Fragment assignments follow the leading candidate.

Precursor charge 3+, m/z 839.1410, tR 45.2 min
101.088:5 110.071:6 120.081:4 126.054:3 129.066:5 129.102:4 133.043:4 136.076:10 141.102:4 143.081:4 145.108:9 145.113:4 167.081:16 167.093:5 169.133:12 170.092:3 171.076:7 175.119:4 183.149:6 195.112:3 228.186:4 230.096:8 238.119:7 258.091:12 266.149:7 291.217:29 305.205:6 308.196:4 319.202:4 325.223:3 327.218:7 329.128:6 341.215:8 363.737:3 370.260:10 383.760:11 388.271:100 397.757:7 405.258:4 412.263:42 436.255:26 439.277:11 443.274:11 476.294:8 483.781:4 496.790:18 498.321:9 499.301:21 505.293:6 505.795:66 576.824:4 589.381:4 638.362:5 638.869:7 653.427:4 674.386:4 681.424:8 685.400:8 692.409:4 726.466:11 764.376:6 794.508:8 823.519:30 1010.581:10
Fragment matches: y1 = 291.217; y2 = 388.271; y5 = 726.466; y5^2 = 363.737; y6 = 823.519; y6^2 = 412.263; b3 = 681.424; b3^2 = 341.215; b4 = 794.508; b4^2 = 397.757; b6 = 1010.581; b6^2 = 505.795; y2-H2O = 370.260; y3-H2O = 498.321; y3-NH3 = 499.301; b5-H2O^2 = 439.277; b6-H2O^2 = 496.790; b9-H2O^2 = 638.362; a3 = 653.427; internal-PP = 195.112; internal-PC(+57.02)-CO = 230.096; internal-PC(+57.02) = 258.091; internal-APP = 266.149; internal-PPL = 308.196; internal-APC(+57.02) = 329.128; internal-PPLQ = 436.255; immonium C(cam) = 133.043; immonium Y = 136.076; b9-H2O^2 iso1 = 638.869
Best candidate: (+144.10)-K(+144.10)TYITDPVSAPC(+57.02)APPLQPK(+144.10)
Estimated probability: 90%
Modified residues: an iTRAQ 4-plex tag on the N-terminus, an iTRAQ 4-plex tag on K1, carbamidomethylation on C12 and an iTRAQ 4-plex tag on K19 | Chemical formula: C106[13C]9H187N26[15N]3O31S | Precursor mass error: +5.2 ppm | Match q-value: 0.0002 | Source protein: Lipoma-preferred partner (LPP, Q93052) | Protein's organism: Homo sapiens | Order not shown by the fragments: K1-Y3, T5-D6, P7-A13, P15-Q17

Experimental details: Material from Homo sapiens was analysed. Sample details: material: brain vessel tissue; groups in itraq mix: control and three intracranial aneurysm subgroups (pooled). The proteins underwent trypsin digestion. Mass spectrometer: LTQ Orbitrap. Fragmentation method: HCD.